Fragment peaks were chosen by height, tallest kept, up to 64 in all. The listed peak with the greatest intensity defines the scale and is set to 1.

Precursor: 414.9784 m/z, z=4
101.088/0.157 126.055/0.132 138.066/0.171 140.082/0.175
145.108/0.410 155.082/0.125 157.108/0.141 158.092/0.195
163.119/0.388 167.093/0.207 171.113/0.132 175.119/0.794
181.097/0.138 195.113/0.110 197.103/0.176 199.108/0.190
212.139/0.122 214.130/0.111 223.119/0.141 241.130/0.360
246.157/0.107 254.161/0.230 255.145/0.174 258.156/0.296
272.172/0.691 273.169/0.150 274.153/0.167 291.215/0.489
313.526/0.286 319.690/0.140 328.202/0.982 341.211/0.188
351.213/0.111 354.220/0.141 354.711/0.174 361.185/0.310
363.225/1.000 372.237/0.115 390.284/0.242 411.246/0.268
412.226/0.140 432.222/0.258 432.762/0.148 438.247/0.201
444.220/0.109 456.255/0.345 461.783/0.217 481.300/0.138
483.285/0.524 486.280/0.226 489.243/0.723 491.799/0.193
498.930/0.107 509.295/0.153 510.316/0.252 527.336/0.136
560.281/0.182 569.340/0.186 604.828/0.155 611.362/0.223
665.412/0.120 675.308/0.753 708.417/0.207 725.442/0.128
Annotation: 175.119: y1, 272.172: y2, 527.336: y4, 725.442: y6, 363.225: y6 2+, 491.799: y8 2+, 328.202: y8 3+, 274.153: b1, 361.185: b2, 432.222: b3, 489.243: b4, 560.281: b5, 675.308: b6, 157.108: y1-H2O, 158.092: y1-NH3, 254.161: y2-H2O, 255.145: y2-NH3, 411.246: y3-NH3, 510.316: y4-NH3, 611.362: y5-NH3, 708.417: y6-NH3, 354.220: y6-H2O 2+, 354.711: y6-NH3 2+, 432.762: y7-NH3 2+, 483.285: y8-NH3 2+, 604.828: y11-NH3 2+, 246.157: a1, 171.113: int(PT-CO), 181.097: int(PT-H2O), 199.108: int(PT), 258.156: int(TR), 444.220: int(ADTR), 456.255: int(TRPT), 145.108: tag ion
What it could be:
1. (itraq4)-ESAGADTRPTVRPR (prob. 99%)
Modified residues: an iTRAQ 4-plex tag on the N-terminus
Theoretical neutral mass: 1655.8825 Da
Error: +1.2 ppm
Intensity explained: 66%
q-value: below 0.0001
Taxon: Homo sapiens
Observed mass: 1655.884 Da
Order taken from the database: T7-R8, P9-T10, V11-R12

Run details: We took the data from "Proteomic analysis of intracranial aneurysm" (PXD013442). The specimen is from Homo sapiens. Recorded for this sample: material: brain vessel tissue; groups in itraq mix: control and three intracranial aneurysm subgroups (pooled). Peptides were produced with trypsin as the protease. Precursors were fragmented using HCD; instrument: LTQ Orbitrap.